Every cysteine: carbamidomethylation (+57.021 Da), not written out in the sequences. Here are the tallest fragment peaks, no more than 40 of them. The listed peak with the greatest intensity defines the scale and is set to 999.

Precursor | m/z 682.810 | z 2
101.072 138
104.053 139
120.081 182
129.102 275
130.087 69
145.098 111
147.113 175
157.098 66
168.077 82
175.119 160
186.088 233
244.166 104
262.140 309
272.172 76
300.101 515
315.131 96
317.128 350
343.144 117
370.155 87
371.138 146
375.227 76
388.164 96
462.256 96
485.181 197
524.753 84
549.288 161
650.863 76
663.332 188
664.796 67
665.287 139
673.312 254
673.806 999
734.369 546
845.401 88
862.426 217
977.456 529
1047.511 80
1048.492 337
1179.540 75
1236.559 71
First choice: QGMAN(+0.98)QANSSIDK, probability 99%
Modified residues: deamidation on N5
Calculated mass: 1363.6038 Da
Intensity explained: 82%
Bond coverage: 12 of 12
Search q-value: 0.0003
Precursor neutral mass: 1363.605 Da
Order not fixed by the main ion series: none
Marked peaks: y1 = 147.11, y2 = 262.14, y3 = 375.23, y4 = 462.26, y5 = 549.29, y6 = 663.33, y7 = 734.37, y8 = 862.43, y9 = 977.46, y10 = 1048.49, y10²⁺ = 524.75, y11 = 1179.54, y12 = 1236.56, b2 = 186.09, b3 = 317.13, b4 = 388.16, y1-H2O = 129.10, y1-NH3 = 130.09, y8-NH3 = 845.40, b2-H2O = 168.08, b3-NH3 = 300.10, b4-H2O = 370.16, b4-NH3 = 371.14, b5-H2O = 485.18, a1 = 101.07, p-H2O²⁺ = 673.81, int(AN(+0.98)Q) = 315.13, immonium M = 104.05

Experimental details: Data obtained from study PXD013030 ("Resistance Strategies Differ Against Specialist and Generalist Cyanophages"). Sample details: organism: Synechococcus; treatment: cyanophage infection. Cleavage enzyme: trypsin. Acquisition: HCD on Q Exactive.